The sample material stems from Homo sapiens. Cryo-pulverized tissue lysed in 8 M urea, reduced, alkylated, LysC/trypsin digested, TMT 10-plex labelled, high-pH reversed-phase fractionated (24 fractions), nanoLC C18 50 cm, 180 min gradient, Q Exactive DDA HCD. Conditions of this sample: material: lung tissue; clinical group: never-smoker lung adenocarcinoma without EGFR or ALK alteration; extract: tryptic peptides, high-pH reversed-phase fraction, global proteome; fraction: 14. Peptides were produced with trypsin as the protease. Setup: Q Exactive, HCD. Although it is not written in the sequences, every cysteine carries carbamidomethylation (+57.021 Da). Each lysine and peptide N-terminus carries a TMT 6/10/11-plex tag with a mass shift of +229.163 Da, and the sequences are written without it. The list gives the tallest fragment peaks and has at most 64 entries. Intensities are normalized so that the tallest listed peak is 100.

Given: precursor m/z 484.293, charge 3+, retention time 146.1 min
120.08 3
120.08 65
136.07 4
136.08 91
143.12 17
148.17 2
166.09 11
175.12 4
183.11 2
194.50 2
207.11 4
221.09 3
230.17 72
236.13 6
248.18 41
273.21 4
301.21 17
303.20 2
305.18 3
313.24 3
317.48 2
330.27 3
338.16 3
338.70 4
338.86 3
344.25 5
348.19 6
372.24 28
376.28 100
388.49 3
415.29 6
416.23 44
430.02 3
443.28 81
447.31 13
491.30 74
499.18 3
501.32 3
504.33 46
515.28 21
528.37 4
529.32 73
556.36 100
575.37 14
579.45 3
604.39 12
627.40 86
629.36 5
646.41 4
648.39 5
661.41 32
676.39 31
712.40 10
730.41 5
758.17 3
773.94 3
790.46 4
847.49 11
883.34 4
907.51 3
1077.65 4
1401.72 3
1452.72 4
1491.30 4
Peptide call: AAALAYGLDK
Confidence in the match: tentative, 50%
Also possible: AAAIAYGLDK - tentative, 50%
Mass alone cannot separate the I and L versions.
Ions assigned for the leading candidate: 136.08 imm Y, 221.09 YG internal, 230.17 whole tag, 273.21 a1, 301.21 b1, 344.25 a2, 348.19 LAY internal, 372.24 b2, 376.28 y1, 415.29 a3, 443.28 b3, 491.30 y2, 528.37 a4, 556.36 b4, 604.39 y3, 627.40 b5, 661.41 y4, 790.46 b6, 847.49 b7